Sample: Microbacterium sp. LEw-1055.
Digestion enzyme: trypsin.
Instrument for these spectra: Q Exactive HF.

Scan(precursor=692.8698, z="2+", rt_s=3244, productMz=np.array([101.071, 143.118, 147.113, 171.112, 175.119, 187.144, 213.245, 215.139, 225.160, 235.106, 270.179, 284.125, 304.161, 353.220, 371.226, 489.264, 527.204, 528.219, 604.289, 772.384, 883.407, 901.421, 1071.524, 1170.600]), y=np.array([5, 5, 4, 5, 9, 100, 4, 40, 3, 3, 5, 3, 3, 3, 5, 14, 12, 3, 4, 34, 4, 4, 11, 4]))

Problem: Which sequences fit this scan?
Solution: TIVGLEPADGGEVK (prob. 99%)

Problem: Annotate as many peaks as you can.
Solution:
GL-CO internal: 143.118
y1: 147.113
GL internal: 171.112
a2: 187.144
b2: 215.139
IVG internal: 270.179
PAD internal: 284.125
b4-H2O: 353.220
b4: 371.226
y5: 489.264
PADGGE internal: 527.204
y6: 604.289
y8: 772.384
y9-H2O: 883.407
y9: 901.421
y11: 1071.524
y12: 1170.600

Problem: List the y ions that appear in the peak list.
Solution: y1, y5, y6, y8, y9, y11 and y12.

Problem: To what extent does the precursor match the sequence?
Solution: Calc. m/z 692.8696, error +0.4 ppm.